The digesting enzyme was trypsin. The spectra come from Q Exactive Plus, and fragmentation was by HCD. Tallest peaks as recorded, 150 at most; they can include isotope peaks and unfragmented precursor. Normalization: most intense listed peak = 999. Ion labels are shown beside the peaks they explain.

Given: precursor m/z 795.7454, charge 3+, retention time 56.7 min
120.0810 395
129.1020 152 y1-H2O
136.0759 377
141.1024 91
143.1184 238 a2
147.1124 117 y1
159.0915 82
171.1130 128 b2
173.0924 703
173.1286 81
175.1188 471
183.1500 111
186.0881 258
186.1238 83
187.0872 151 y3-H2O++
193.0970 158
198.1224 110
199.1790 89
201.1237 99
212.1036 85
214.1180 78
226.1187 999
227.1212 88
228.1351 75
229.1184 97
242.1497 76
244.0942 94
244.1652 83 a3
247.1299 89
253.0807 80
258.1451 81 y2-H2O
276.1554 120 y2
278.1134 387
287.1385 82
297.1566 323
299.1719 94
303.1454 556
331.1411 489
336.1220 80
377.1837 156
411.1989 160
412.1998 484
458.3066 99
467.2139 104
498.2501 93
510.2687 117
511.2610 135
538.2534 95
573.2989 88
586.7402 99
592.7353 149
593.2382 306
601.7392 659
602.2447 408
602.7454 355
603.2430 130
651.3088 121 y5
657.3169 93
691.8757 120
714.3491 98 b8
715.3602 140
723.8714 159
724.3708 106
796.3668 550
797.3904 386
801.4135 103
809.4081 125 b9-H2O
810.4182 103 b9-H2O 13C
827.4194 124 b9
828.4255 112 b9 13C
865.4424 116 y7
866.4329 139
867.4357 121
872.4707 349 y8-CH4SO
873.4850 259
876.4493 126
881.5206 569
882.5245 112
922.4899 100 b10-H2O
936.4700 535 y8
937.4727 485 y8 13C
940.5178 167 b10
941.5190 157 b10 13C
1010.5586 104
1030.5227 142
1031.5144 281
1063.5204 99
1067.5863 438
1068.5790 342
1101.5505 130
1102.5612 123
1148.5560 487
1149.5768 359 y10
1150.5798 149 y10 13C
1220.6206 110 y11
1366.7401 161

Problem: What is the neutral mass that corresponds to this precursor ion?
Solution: 2384.214 Da, i.e. (m/z − 1.00728) × 3.

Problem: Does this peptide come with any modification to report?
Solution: Yes. Reportable: oxidation on M19.

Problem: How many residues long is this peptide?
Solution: 23 residues.

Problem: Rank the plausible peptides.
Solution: GLTGEQGAIIPQANVATLM(ox)LDEK
Match confidence: almost certain
Could also be: none close

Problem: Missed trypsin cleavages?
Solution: The peptide contains none.

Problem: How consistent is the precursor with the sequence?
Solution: With a calculated m/z of 795.7492, the error comes to -4.8 ppm.